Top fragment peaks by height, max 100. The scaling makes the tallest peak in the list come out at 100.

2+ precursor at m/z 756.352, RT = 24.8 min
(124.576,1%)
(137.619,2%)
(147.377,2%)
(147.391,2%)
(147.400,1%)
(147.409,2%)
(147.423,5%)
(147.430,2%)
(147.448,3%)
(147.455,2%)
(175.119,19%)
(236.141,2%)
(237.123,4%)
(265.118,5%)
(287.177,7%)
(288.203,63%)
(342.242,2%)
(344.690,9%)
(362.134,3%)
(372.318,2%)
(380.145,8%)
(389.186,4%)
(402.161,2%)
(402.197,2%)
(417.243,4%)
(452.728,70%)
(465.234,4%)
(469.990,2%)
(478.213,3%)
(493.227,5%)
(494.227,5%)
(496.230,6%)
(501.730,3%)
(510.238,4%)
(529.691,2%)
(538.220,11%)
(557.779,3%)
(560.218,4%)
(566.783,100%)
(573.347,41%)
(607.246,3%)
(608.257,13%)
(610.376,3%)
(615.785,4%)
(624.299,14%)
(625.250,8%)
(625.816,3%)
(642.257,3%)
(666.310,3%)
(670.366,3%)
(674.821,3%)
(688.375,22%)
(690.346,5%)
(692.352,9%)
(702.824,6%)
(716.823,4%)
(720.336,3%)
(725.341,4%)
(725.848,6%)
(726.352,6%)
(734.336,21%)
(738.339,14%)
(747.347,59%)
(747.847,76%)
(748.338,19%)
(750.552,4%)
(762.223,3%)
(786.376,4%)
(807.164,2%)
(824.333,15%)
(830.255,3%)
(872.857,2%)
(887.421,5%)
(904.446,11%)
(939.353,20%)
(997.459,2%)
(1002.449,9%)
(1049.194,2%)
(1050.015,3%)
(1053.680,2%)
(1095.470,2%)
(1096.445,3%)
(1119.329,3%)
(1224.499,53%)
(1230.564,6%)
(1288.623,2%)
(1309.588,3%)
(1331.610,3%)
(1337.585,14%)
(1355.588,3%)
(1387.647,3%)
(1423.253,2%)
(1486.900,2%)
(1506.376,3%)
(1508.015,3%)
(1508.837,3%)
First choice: YTDLDTDDRELR, probability 99%
Modifications: none
Chemical formula: C62H98N18O26
Calculated mass: 1510.6900 Da
Share of listed intensity explained: 73%
Peak annotations: 175.119 -> y1 +R | 288.203 -> y2 +L | 417.243 -> y3 +E | 573.347 -> y4 +R | 688.375 -> y5 +D | 402.197 -> y6 2+ +D | 904.446 -> y7 +T | 452.728 -> y7 2+ | 510.238 -> y8 2+ +D | 566.783 -> y9 2+ +L | 624.299 -> y10 2+ +D | 674.821 -> y11 2+ +T | 265.118 -> b2 +YT | 380.145 -> b3 +D | 493.227 -> b4 +L | 608.257 -> b5 +D | 824.333 -> b7 +TD | 939.353 -> b8 +D | 1095.470 -> b9 +R | 1224.499 -> b10 +E | 1337.585 -> b11 +L | 670.366 -> y5-H2O | 786.376 -> y6-NH3 | 887.421 -> y7-NH3 | 1002.449 -> y8-NH3 | 501.730 -> y8-NH3 2+ | 557.779 -> y9-H2O 2+ | 1230.564 -> y10-NH3 | 615.785 -> y10-NH3 2+ | 1331.610 -> y11-NH3 | 666.310 -> y11-NH3 2+ | 362.134 -> b3-H2O | 237.123 -> a2 | 465.234 -> a4 | 1309.588 -> a11 | 747.347 -> precursor-H2O 2+ | 747.847 -> precursor-NH3 2+

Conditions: The sample: run type: standard. Which fragmentation method? HCD. The sample consists of synthetic peptides.